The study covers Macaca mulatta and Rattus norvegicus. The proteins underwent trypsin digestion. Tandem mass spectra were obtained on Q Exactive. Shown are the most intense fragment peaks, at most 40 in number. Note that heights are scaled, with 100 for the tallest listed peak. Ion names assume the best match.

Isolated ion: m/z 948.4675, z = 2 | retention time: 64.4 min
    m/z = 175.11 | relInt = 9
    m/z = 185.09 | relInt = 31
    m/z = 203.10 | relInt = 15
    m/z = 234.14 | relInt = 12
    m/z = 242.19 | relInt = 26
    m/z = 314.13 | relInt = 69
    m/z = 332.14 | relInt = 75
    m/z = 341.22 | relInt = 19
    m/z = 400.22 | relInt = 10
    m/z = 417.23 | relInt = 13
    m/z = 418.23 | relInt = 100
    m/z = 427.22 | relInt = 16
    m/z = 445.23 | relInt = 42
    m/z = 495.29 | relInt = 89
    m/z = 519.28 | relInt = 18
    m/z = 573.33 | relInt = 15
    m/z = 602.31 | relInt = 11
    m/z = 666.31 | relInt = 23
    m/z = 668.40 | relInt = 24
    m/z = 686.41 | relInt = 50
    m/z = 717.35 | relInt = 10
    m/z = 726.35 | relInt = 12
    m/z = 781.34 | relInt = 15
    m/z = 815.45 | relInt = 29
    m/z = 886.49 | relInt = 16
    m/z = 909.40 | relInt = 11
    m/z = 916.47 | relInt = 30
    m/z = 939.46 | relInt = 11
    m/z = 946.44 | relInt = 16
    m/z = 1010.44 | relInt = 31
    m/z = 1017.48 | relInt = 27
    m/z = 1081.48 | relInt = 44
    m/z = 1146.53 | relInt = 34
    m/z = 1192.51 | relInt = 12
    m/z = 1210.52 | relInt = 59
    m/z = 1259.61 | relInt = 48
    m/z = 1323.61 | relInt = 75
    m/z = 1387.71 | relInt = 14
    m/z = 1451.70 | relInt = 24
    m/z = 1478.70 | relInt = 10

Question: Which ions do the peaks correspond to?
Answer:
y2 234.14
y4 418.23
y5 519.28
y6 666.31
y7 781.34
y8 909.40
y9 1010.44
y10 1081.48
y11 1210.52
y12 1323.61
y13 1451.70
y13(2+) 726.35
b2 203.10
b3 332.14
b4 445.23
b5 573.33
b6 686.41
b7 815.45
b8 886.49
b13 1478.70
y4-H2O 400.22
y6-CH4SO 602.31
y9-CH4SO 946.44
y10-CH4SO 1017.48
y11-CH4SO 1146.53
y11-H2O 1192.51
y12-CH4SO 1259.61
y13-CH4SO 1387.71
y13-H2O(2+) 717.35
b2-H2O 185.09
b3-H2O 314.13
b4-H2O 427.22
b6-H2O 668.40
a2 175.11
a4 417.23
prec-CH4SO(2+) 916.47
prec-H2O(2+) 939.46
internal LK 242.19

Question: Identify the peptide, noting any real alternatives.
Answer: TTELKLEATQDM[Oxidation]TPSSK
Match confidence: confident, 99%

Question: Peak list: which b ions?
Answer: b2, b3, b4, b5, b6, b7, b8 and b13.